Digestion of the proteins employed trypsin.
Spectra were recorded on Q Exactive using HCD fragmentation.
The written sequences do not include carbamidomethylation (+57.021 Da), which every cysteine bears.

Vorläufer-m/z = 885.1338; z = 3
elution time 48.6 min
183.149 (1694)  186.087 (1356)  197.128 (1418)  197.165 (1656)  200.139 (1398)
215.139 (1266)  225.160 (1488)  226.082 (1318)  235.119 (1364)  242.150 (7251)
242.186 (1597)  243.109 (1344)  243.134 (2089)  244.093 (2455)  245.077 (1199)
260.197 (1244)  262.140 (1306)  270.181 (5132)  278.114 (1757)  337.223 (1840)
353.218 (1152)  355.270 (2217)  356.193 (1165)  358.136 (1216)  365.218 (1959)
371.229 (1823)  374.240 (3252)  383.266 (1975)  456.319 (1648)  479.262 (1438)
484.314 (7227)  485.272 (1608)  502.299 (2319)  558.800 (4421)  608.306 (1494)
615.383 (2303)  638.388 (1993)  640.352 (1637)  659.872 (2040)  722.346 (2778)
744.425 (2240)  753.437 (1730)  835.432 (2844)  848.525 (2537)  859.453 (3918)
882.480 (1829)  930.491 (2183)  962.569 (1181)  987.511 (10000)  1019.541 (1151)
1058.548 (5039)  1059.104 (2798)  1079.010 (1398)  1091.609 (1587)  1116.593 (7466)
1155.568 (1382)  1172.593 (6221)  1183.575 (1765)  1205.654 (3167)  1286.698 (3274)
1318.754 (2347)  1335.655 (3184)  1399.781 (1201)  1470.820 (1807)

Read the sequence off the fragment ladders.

Precursor at m/z 885.1338 and 3+, hence neutral mass 2652.380 Da.

y series (read from the C-terminus; start 19.018, water plus a proton):
y2 260.197: +241.179 = tentatively K + L/I, order unknown
y3 374.240: +114.043 = N
y4 502.299: +128.059 = Q
y5 615.383: +113.084 = L/I
y6 744.425: +129.042 = E
y7 859.453: +115.028 = D
y8 930.491: +71.038 = A
y9 987.511: +57.020 = G
y10 1058.548: +71.037 = A
y11 1172.593: +114.045 = N
y12 1335.655: +163.062 = Y
Last y ion to MH+: 1317.73 = an unassigned stretch

Stepping through the b ions from the N-terminus, beginning from a proton (1.007):
b2 242.186: +241.179 = tentatively K + L/I, order unknown
b3 371.229: +129.043 = E
b4 484.314: +113.085 = L/I
b6 638.388: +154.074 = tentatively G + P, order unknown
b8 848.525: +210.137 = tentatively L/I + P, order unknown
b9 962.569: +114.044 = N
b10 1091.609: +129.040 = a gap consistent with E
b11 1205.654: +114.045 = N

The complement of y 1335.655 lies 113.09 from b 1205.654: L/I

Sequence with mass gaps: <241.179>EL<154.074><210.137>N<129.040>NLYNAGADELQN<241.179>. Leu and Ile weigh the same, so both are written L.

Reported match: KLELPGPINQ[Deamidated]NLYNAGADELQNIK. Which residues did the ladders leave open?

KL accounts for the 241.179 gap (calc. 241.179).
PG accounts for the 154.074 gap (calc. 154.074).
PI accounts for the 210.137 gap (calc. 210.137).
Q[Deamidated] accounts for the 129.040 gap (calc. 129.043).
IK accounts for the 241.179 gap (calc. 241.179).
Peptide mass: 2652.376 Da (calculated).

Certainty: 0.95
Assignments:
  987.511 y9
  242.150 LQ internal
  484.314 b4
  1172.593 y11
  1058.548 y10
  859.453 y7
  374.240 y3
  1335.655 y12
  1205.654 b11
  848.525 b8
  244.093 NQ[Deamidated] internal
  502.299 y4
  615.383 y5
  744.425 y6
  930.491 y8
  243.134 LE internal
  659.872 b12 2+
  638.388 b6
  365.218 LPGP internal
  371.229 b3
  278.114 YN internal
  456.319 a4
  485.272 y4-NH3
  242.186 b2
  1091.609 b10
  608.306 PGPINQ[Deamidated] internal
  225.160 b2-NH3
  479.262 PGPIN internal
  1155.568 y11-NH3
  186.087 NA internal
  243.109 QN internal
  215.139 LE-CO internal
  260.197 y2
  358.136 NQ[Deamidated]N internal
  245.077 DE internal
  962.569 b9
  356.193 LQN internal
  353.218 b3-H2O